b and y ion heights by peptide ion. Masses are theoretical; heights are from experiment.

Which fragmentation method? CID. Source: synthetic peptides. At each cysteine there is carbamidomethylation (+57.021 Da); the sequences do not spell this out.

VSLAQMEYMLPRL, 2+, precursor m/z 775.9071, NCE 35
288.203 2 y2
371.229 3 b4
385.256 100 y3
498.340 62 y4
499.287 16 b5
590.796 3 y9^2
626.315 2 y10^2
629.380 24 y5
630.328 12 b6
682.857 5 y11^2
710.360 10 b12^2
726.373 2 y12^2
759.371 8 b7
792.444 24 y6
921.486 25 y7
922.434 19 b8
1052.527 25 y8
1053.474 41 b9
1166.558 62 b10
1180.585 16 y9
1251.622 8 y10
1263.611 1 b11
1364.707 1 y11

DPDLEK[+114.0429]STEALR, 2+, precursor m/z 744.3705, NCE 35
288.203 1 y2
328.114 6 b3
359.240 5 y3
441.198 4 b4
488.283 4 y4
570.241 7 b5
580.817 9 y9^2
589.330 5 y5
600.773 1 b10^2
638.331 9 y10^2
676.362 20 y6
686.857 100 y11^2
812.378 6 b6
899.411 2 b7
918.500 13 y7
1000.458 2 b8
1047.543 11 y8
1129.501 3 b9
1160.627 4 y9
1200.538 2 b10
1275.654 1 y10
1313.622 4 b11

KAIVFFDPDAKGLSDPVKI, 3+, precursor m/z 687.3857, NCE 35
260.197 12 y2
313.223 2 b3
412.292 8 b4
456.318 46 y4
514.311 38 y10^2
559.360 6 b5
616.837 2 b11^2
620.351 100 y12^2
645.348 2 b12^2
658.377 6 y6
677.864 10 y13^2
701.890 4 b13^2
706.429 6 b6
751.398 6 y14^2
771.461 2 y7
802.920 96 b15^2
821.456 88 b7
824.933 16 y15^2
828.483 20 y8
851.446 2 b16^2
874.467 16 y16^2
900.980 60 b17^2
931.009 16 y17^2
956.578 2 y9
965.028 6 b18^2
966.527 38 y18^2
1033.535 20 b9
1104.572 6 b10
1239.694 2 y12

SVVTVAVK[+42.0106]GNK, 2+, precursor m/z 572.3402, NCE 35
187.108 14 b2
261.156 8 y2
286.176 17 b3
318.177 62 y3
387.224 20 b4
429.756 4 y8^2
442.266 17 b9^2
479.290 40 y9^2
486.292 59 b5
488.283 55 y4
499.287 22 b10^2
528.824 1 y10^2
557.329 50 b6
587.351 36 y5
656.398 73 b7
658.388 100 y6
757.457 25 y7
826.503 68 b8
858.504 57 y8
883.525 13 b9
957.573 35 y9
997.568 31 b10

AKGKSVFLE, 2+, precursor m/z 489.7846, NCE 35
148.060 17 y1
200.139 22 b2
257.161 1 b3
261.145 41 y2
286.182 4 b6^2
359.716 4 b7^2
385.256 11 b4
390.219 2 y7^2
408.213 10 y3
416.258 56 b8^2
454.266 21 y8^2
472.288 40 b5
507.281 2 y4
571.356 25 b6
594.313 3 y5
718.425 34 b7
722.408 3 y6
779.430 100 y7
831.509 52 b8

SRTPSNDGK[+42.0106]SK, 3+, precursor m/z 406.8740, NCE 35
147.113 23 y1
173.098 3 b3^2
202.629 3 y3^2
221.624 5 b4^2
231.140 11 y4^2
234.145 22 y2
244.140 13 b2
265.140 28 b5^2
288.653 28 y5^2
322.162 37 b6^2
345.188 53 b3
345.674 61 y6^2
379.675 91 b7^2
389.190 100 y7^2
437.717 9 y8^2
442.241 2 b4
461.272 95 y4
488.241 22 y9^2
493.239 21 b9^2
529.273 42 b5
536.755 61 b10^2
566.291 9 y10^2
576.299 59 y5
643.316 70 b6
690.342 13 y6
758.343 3 b7
777.374 2 y7
815.364 3 b8

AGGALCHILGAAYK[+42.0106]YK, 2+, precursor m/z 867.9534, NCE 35
257.124 2 b4
310.176 11 y2
370.208 4 b5
480.282 16 y3
530.239 7 b6
603.338 2 y10^2
643.345 26 y4
667.298 33 b7
683.353 20 y11^2
713.369 8 b14^2
714.382 32 y5
739.895 10 y12^2
775.413 9 y13^2
780.382 72 b8
785.419 17 y6
794.901 5 b15^2
803.924 17 y14^2
832.435 4 y15^2
842.441 93 y7
893.466 51 b9
950.488 14 b10
955.525 100 y8
1021.525 28 b11
1068.609 41 y9
1092.562 27 b12
1205.668 46 y10
1255.625 18 b13
1365.698 22 y11
1425.731 24 b14
1478.782 2 y12
1588.794 7 b15
1606.841 1 y14

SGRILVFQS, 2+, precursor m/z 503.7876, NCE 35
234.108 5 y2
301.162 1 b3
381.177 23 y3
387.237 5 b7^2
414.246 1 b4
451.266 100 b8^2
480.245 7 y4
527.330 12 b5
626.398 41 b6
773.467 14 b7
901.525 2 b8